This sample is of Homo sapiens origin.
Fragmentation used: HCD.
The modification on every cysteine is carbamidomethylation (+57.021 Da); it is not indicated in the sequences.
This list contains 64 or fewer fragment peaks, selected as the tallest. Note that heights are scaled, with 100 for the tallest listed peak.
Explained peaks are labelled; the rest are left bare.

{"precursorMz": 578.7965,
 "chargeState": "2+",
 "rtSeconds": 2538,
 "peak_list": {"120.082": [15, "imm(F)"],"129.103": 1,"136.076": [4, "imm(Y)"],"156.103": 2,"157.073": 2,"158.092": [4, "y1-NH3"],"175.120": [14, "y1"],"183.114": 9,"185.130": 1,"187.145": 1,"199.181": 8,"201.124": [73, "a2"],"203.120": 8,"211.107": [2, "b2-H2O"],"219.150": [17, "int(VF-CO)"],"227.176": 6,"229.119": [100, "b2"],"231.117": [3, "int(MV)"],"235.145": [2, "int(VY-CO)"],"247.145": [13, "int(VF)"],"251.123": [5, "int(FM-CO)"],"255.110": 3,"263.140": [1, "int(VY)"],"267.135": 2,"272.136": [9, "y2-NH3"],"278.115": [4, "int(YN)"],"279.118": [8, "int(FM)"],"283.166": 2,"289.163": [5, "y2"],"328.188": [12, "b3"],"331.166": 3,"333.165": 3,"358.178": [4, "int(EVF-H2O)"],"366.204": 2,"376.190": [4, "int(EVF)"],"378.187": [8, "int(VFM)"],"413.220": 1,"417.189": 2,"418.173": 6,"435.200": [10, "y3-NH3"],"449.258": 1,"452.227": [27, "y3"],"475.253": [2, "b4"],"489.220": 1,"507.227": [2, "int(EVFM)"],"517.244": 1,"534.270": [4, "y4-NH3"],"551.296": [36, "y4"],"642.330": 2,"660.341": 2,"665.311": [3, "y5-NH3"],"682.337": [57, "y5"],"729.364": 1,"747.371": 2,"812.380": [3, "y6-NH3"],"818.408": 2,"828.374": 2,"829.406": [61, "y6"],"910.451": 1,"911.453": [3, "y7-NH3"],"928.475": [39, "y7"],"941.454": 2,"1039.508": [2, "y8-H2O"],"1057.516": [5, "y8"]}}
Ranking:
1) VEVFMVYNR (99%)
Modified residues: none
Calculated mass: 1155.5747 Da
From protein: Protein-arginine deiminase type-1 (PADI1, Q9ULC6)
Location: 48-56
Species: Homo sapiens
Neutral mass: 1155.578 Da
Residues whose order the peaks leave open: none